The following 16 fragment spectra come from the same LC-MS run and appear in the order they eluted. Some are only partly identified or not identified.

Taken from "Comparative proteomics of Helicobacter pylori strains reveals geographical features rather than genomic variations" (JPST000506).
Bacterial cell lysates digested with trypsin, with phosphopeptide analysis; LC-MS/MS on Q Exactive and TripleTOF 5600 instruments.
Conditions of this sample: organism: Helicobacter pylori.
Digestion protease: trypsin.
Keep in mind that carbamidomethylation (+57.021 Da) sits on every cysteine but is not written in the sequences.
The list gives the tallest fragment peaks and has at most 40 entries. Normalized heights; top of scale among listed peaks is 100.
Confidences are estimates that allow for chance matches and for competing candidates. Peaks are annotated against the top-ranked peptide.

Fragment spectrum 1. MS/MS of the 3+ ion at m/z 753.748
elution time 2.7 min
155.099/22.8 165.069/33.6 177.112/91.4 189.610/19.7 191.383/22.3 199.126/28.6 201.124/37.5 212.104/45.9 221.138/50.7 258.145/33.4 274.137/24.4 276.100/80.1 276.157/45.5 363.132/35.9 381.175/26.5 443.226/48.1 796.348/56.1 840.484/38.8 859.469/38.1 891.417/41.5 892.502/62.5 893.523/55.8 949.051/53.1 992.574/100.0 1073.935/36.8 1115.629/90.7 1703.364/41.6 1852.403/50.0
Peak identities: 276.157 (y2 +EK), 859.469 (y7), 1115.629 (y10 +GAK), 892.502 (y16^2+), 949.051 (y17^2+ +L), 992.574 (y18^2+ +S), 276.100 (b2 +M[+15.9949]Q), 363.132 (b3 +S), 258.145 (y2-18), 840.484 (y15-17^2+), 212.104 (b2-64), 201.124 (int(SL))
Leading candidate: M[+15.9949]QSLSLLNQLGAKIDELIEK 90%

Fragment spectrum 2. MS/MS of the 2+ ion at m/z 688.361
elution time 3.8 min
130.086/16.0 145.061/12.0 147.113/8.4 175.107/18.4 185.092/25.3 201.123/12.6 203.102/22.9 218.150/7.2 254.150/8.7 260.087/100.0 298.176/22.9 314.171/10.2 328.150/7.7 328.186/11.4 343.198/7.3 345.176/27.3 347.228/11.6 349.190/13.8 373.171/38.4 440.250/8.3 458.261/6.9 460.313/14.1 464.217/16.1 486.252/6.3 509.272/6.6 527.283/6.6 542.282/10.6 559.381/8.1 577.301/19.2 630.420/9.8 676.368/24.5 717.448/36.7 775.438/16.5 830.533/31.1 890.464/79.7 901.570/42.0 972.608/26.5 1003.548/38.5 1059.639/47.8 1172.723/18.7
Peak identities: 147.113 (y1 +K), 218.150 (y2 +A), 349.190 (y3 +M), 464.217 (y4 +D), 577.301 (y5 +L), 676.368 (y6 +V), 775.438 (y7 +V), 890.464 (y8 +D), 1003.548 (y9 +I), 145.061 (b2 +SG), 260.087 (b3 +D), 373.171 (b4 +L), 486.252 (b5 +I), 130.086 (y1-17), 201.123 (y2-17), 345.176 (a4), 458.261 (a5), 314.171 (int(DVV)), 328.186 (int(IDV))
Leading candidate: SGDLIDVVLDMAK 99%

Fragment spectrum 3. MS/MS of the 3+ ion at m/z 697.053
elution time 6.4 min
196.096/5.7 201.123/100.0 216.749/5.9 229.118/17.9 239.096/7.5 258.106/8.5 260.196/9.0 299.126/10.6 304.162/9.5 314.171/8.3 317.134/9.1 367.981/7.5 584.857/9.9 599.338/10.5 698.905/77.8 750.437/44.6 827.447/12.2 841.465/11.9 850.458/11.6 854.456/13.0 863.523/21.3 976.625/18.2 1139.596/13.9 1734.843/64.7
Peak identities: 260.196 (y2 +LK), 750.437 (y6), 863.523 (y7 +L), 314.171 (b3 +ALE)
Leading candidate: ALELASAAQEELLFETILK 90%

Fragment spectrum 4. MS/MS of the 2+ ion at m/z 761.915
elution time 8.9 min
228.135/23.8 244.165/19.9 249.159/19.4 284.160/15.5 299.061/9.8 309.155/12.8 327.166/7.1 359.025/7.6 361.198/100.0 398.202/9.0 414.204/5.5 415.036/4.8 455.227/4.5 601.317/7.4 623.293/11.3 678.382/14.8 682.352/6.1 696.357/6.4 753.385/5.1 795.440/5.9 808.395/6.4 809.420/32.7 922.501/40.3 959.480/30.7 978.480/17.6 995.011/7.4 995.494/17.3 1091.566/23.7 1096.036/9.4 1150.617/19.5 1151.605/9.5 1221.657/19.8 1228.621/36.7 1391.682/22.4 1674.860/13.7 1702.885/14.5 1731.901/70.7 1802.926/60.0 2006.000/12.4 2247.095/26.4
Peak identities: 244.165 (y2 +PK), 678.382 (y6), 809.420 (y7 +M), 922.501 (y8 +I), 1150.617 (y10 +DI), 1221.657 (y11 +A), 601.317 (b6), 284.160 (b3-18)
Leading candidate: STLADIIMGLTYPK 90%
Probable second peptide in the scan: NIPTQAGLGGGSADAGGLLYHLNQIFDWR, 4+, precursor 761.14. Ions: 228.135 (b2), 361.198 (y2), 623.293 (y4), 682.352 (b7), 795.440 (b8), 978.480 (y7), 1091.566 (y8), 1228.621 (y9), 1391.682 (y10), 1731.901 (y14), 1802.926 (y15), 2247.095 (y21)

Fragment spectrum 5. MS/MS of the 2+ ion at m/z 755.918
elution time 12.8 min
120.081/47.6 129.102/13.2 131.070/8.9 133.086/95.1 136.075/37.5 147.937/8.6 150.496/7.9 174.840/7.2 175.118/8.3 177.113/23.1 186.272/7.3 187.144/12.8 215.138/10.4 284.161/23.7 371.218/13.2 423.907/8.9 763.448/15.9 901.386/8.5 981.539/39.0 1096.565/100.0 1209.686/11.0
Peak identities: 175.118 (y1 +R), 763.448 (y6), 981.539 (y8 +AF), 1096.565 (y9 +D), 1209.686 (y10 +I), 284.161 (b3-18), 187.144 (int(TI-28)), 215.138 (int(TI)), 120.081 (imm F)
Leading candidate: ISTIDAFFQSILR 90%

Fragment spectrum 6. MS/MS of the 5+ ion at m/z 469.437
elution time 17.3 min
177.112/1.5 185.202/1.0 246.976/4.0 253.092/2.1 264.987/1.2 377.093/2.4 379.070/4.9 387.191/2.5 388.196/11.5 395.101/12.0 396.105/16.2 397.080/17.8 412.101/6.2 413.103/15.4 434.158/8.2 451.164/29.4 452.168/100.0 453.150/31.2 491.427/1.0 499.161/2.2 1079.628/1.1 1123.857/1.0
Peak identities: 1079.628 (y9), 253.092 (b2 +DH), 499.161 (b4 +MD)
Leading candidate: DHMDMPSLHSLEHLVAEIIR 60%

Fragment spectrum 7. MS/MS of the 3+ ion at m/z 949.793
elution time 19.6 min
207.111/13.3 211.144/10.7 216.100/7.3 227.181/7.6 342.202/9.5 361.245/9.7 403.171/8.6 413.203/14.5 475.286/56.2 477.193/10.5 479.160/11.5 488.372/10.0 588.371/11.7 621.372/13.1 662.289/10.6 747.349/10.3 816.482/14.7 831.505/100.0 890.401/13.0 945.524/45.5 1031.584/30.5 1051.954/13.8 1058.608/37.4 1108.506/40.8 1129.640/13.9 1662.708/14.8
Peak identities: 361.245 (y3 +TLK), 475.286 (y4 +N), 588.371 (y5 +L), 816.482 (y7 +EV), 945.524 (y8 +E), 1058.608 (y9 +L), 1129.640 (y10 +A), 207.111 (a2), 342.202 (int(EVL)), 413.203 (int(PLSD))
Leading candidate: YAPLSDENTTM[+15.9949]TYSQALEEVLNTLK 90%

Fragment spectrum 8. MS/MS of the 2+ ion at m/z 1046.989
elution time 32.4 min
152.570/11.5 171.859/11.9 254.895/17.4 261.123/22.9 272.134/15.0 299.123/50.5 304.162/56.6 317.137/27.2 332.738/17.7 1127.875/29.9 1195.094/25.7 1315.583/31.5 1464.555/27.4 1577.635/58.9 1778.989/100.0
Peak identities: 1464.555 (y12), 1577.635 (y13 +I), 304.162 (b3 +FVG)
Leading candidate: FVGLVIDEDNQDDLTDER 60%

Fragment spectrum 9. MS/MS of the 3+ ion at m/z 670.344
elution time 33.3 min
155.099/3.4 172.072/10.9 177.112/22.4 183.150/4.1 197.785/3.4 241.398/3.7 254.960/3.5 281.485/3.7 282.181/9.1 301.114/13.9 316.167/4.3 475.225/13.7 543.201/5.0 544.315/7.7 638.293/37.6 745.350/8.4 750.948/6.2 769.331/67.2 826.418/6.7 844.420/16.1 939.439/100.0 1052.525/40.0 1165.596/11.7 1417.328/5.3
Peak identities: 475.225 (y4), 638.293 (y5 +Y), 769.331 (y6 +M), 939.439 (y8 +GI), 1052.525 (y9 +L), 1165.596 (y10 +L), 172.072 (b2 +NG), 301.114 (b3 +E), 745.350 (b7), 844.420 (b8 +V), 826.418 (b8-18), 282.181 (int(PLA)), 544.315 (int(PLAYV))
Leading candidate: NGEPLAYVLLGIMYENGR 99%

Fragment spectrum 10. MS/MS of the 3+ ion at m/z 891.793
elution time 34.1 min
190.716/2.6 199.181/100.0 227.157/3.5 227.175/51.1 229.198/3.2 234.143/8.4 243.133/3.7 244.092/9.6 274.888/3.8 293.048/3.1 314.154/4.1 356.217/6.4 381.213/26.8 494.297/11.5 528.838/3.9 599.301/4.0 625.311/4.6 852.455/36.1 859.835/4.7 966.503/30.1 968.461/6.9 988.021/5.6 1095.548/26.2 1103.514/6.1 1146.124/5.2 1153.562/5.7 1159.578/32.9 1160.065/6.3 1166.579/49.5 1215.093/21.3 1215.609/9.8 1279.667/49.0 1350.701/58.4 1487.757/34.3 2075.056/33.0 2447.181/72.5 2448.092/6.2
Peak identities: 234.143 (y2 +SK), 381.213 (y3 +F), 494.297 (y4 +L), 852.455 (y7 +PNF), 966.503 (y8 +N), 1095.548 (y9 +E), 1166.579 (y10 +A), 1279.667 (y11 +I), 1350.701 (y12 +A), 1487.757 (y13 +H), 2075.056 (y18), 1159.578 (y20^2+ +NE), 2447.181 (y21 +E), 227.175 (b2 +LL), 356.217 (b3 +E), 599.301 (b5 +NE), 1215.093 (y21-18^2+), 199.181 (a2), 243.133 (int(LE)), 244.092 (int(EN))
Leading candidate: LLENETMELLHAIAENPNFLFSK 99%

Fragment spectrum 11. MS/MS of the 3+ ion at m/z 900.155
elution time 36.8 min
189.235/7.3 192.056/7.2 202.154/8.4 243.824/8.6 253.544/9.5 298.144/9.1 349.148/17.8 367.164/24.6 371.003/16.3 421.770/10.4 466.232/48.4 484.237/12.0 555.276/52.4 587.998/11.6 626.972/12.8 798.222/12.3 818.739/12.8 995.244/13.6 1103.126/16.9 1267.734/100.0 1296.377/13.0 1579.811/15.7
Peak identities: 1267.734 (y11), 298.144 (b3 +[-17.0265]-QVS), 484.237 (b5 +SV), 555.276 (b6 +A), 367.164 (b4-18), 466.232 (b5-18)
Leading candidate: [-17.0265]-QVSSVALNPFELYPQSLINLNIQK 60%

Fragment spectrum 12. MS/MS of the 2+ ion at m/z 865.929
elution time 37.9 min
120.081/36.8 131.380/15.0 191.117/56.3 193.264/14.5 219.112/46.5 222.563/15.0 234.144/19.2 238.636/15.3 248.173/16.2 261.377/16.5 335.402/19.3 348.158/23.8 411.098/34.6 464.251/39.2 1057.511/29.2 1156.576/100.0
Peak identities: 234.144 (y2 +SK), 464.251 (y4 +MV), 1057.511 (y9), 1156.576 (y10 +V), 219.112 (b2 +AF), 348.158 (b3 +E), 191.117 (a2), 120.081 (imm F)
Leading candidate: AFENLVSDMFLMVSK 90%

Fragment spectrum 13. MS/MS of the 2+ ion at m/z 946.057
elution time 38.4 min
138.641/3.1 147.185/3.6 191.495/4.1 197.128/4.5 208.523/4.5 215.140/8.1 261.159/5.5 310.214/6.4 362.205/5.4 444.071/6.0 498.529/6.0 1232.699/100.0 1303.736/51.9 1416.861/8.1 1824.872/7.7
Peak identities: 1232.699 (y11), 1303.736 (y12 +A), 215.140 (b2 +IT), 197.128 (b2-18), 310.214 (b3-18), 261.159 (int(LF)), 362.205 (int(TLF))
Leading candidate: ITLFLAPSIALLSQTFR 60%

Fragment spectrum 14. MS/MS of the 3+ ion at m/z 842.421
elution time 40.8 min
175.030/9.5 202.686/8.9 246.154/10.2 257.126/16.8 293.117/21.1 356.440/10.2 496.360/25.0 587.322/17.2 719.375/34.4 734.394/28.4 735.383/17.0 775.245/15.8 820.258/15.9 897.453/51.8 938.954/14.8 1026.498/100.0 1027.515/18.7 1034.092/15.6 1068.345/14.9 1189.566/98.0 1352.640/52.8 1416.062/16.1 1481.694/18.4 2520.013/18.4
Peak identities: 246.154 (y2 +AR), 587.322 (y5 +NNL), 734.394 (y6 +F), 897.453 (y7 +Y), 1026.498 (y8 +E), 1189.566 (y9 +Y), 1352.640 (y10 +Y), 719.375 (b6), 257.126 (int(QQ))
Leading candidate: QSVYLQVVQQYYEYFNNLAR 90%

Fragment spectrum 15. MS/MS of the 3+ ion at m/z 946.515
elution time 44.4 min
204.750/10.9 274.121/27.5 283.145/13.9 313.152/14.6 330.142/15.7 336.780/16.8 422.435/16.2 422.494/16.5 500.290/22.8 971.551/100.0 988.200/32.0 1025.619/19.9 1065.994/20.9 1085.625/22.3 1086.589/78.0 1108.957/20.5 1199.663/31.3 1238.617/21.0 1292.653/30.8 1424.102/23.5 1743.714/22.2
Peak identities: 971.551 (y9), 1199.663 (y11 +LD), 274.121 (b3 +AMA), 500.290 (b5 +LL), 313.152 (int(PNT))
Leading candidate: AMALLLQNLGANLEWLDPNTLQISAK 60%

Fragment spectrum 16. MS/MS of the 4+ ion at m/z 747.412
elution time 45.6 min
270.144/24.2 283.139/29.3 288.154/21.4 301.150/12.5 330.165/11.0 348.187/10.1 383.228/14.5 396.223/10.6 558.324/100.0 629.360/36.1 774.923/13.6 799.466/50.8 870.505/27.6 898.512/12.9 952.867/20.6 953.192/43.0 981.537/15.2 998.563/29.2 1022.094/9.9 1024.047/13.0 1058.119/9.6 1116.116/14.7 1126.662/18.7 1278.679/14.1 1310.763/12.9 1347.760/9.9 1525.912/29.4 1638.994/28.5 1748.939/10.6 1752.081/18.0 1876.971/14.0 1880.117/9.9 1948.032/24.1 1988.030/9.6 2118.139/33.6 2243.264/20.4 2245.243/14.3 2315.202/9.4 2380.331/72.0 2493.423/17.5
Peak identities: 348.187 (y3 +NSK), 558.324 (y5 +PL), 629.360 (y6 +A), 799.466 (y8 +GL), 870.505 (y9 +A), 1058.119 (y20^2+), 1347.760 (y25^2+), 953.192 (y26^3+ +Y), 981.537 (y10-18), 396.223 (int(APLN))
Leading candidate: QYEAIHEAYQILSKALKEAGLAPLNSK at M+1 90%